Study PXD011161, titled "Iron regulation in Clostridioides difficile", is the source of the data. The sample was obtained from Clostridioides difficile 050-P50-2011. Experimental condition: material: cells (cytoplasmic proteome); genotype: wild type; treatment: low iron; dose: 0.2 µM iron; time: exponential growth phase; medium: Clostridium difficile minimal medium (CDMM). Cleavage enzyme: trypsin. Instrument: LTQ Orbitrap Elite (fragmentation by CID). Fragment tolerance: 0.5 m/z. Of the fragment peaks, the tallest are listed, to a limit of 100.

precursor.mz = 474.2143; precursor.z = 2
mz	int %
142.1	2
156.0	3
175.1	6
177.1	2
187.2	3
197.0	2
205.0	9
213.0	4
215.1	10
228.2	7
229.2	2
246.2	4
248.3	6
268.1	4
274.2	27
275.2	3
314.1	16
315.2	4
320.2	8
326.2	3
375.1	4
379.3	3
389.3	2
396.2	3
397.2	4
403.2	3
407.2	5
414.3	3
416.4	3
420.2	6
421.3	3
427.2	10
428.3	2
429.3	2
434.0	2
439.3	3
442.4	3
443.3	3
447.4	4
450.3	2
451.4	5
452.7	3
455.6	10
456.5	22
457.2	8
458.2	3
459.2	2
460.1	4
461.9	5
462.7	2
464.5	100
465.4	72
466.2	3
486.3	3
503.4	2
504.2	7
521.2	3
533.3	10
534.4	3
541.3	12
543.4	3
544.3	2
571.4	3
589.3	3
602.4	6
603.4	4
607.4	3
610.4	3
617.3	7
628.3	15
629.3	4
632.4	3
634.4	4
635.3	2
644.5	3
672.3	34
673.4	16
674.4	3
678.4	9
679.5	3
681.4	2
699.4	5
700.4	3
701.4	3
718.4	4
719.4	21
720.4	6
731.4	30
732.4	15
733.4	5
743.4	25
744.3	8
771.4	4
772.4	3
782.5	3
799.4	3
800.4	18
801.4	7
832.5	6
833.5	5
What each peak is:
- 156.0: y1
- 213.0: y2
- 314.1: y3
- 427.2: y4
- 541.3: y5
- 628.3: y6
- 743.4: y7
- 800.4: y8
- 205.0: b2
- 320.2: b3
- 407.2: b4
- 521.2: b5
- 634.4: b6
- 187.2: b2-H2O
- 504.2: b5-NH3
- 617.3: b6-NH3
- 718.4: b7-NH3
- 177.1: a2
- 428.3: y4 13C
- 629.3: y6 13C
- 744.3: y7 13C
- 801.4: y8 13C
Candidate: FGDSNLTGH, 99%
Formula: C40H58N12O15; Matched intensity: 23%; Cleavages seen: 8 of 8; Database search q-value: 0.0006; Precursor neutral mass: 946.414 Da; Stretches of unproven order: none